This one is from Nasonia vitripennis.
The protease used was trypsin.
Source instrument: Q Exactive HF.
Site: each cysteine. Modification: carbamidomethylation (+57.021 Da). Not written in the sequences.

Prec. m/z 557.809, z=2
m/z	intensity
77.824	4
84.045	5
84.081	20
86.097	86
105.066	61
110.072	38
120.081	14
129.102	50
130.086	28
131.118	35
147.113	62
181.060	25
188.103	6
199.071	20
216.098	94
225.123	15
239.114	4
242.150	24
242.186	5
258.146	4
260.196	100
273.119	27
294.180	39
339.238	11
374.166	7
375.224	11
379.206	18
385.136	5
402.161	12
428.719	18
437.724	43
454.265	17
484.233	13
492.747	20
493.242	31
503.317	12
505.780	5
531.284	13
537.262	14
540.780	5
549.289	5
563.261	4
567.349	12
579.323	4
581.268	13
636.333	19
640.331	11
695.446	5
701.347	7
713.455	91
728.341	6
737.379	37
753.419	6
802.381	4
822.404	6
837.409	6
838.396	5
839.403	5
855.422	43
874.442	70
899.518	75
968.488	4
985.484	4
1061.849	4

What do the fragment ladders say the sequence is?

The precursor ion (m/z 557.809, charge 2+) has a neutral mass of 1113.603 Da.

y-ion ladder, read starting at the C-terminus, from H2O plus a proton (19.018):
y1 147.113: +128.095 = K
y2 260.196: +113.083 = L/I
y3 375.224: +115.028 = D
y4 503.317: +128.093 = K
y6 713.455: +210.138 = a mass that would fit L/I + P
y? 899.518: +186.063 = a mass that would fit W, or A + D, or E + G
End of the y ladder to MH+: 215.09 = a mass that would fit N + T, or Q + S

b fragments, read from the N-terminus, starting with one proton (1.007):
b2 216.098: +215.091 = a mass that would fit N + T, or Q + S
b3 273.119: +57.021 = G
b4 402.161: +129.042 = E
b? 855.422: +453.261 = an open gap
Step from the last b ion to MH+ less water: 241.18 = a mass that would fit K + L/I

Reading, N- to C-terminus: [gap 215.091]GE[gap 210.138]KDLK (unresolved stretches are given as masses). Any L could be I.

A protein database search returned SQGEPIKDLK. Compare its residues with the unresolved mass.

SQ weighs 215.091, for the gap of 215.091.
PI weighs 210.137, for the gap of 210.138.
Its calculated mass is 1113.603 Da, and the precursor gives 1113.603.

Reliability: confident
Annotation:
84.045 → Imm-E-H2O
84.081 → Imm-K-NH3
86.097 → Imm-L/I
129.102 → y1-H2O
130.086 → y1-NH3
147.113 → y1
188.103 → a2
199.071 → b2-NH3
216.098 → b2
242.186 → y2-H2O
260.196 → y2
273.119 → b3
339.238 → PIK internal
374.166 → a4
375.224 → y3
385.136 → b4-NH3
402.161 → b4
454.265 → PIKD internal
503.317 → y4
505.780 → y9-NH3++
567.349 → PIKDL internal
695.446 → y6-H2O
713.455 → y6
837.409 → b8-H2O
838.396 → b8-NH3
855.422 → b8
899.518 → y8
Likely also present: IQHTVNEFK (2+), giving b2 242.150, y2 294.180, b3 379.206, y4 537.262, b5 579.323, y5 636.333, y6 737.379, b7 822.404, y7 874.442